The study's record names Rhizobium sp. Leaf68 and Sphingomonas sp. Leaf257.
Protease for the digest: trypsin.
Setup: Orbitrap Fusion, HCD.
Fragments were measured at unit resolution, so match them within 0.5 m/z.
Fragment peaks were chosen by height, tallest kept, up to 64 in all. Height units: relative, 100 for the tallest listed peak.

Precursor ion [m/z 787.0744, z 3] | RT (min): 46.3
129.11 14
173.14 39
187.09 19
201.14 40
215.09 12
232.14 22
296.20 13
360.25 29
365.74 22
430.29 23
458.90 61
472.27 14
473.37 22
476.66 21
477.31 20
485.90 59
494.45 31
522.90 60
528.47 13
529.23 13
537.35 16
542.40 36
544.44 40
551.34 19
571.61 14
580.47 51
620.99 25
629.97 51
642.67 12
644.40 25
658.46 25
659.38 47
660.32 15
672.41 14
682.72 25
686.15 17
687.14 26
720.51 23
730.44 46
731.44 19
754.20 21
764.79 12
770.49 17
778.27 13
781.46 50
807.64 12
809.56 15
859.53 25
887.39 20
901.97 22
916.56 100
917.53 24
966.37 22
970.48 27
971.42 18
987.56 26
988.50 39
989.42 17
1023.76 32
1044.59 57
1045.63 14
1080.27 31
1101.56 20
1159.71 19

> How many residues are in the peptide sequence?
23 amino acid residues.

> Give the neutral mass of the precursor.
Neutral mass = 3 × (m/z − 1.00728) = 2358.201 Da.

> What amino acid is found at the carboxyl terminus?
Arginine, symbol R.

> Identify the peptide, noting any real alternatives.
VTIDKDNTTIVDGAGEADAIKGR (confidence 0.99)

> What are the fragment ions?
a2: 173.14
b2: 201.14
y2-NH3 or b4++: 215.09
y2: 232.14
b3-H2O: 296.20
y3: 360.25
y7++: 365.74
y8++: 430.29
y9++: 458.90
y4: 473.37
y10++: 494.45
y11++: 522.90
y5: 544.44
b10++: 551.34
y12++: 580.47
y13-H2O++: 620.99
y13++: 629.97
a6 or y19+++: 644.40
b12++: 658.46
y6: 659.38
y6 13C: 660.32
b6: 672.41
y20+++: 682.72
b13++: 687.14
y21+++: 720.51
y7: 730.44
y7 13C: 731.44
y22+++: 754.20
prec-H2O+++: 781.46
y8: 859.53
b8: 887.39
y18++: 901.97
y9: 916.56
y9 13C: 917.53
b9-H2O or y10-NH3: 970.48
y10: 987.56
b9: 988.50
b9 13C: 989.42
y20++: 1023.76
y11: 1044.59
y11 13C: 1045.63
y21++: 1080.27
b10: 1101.56
y12: 1159.71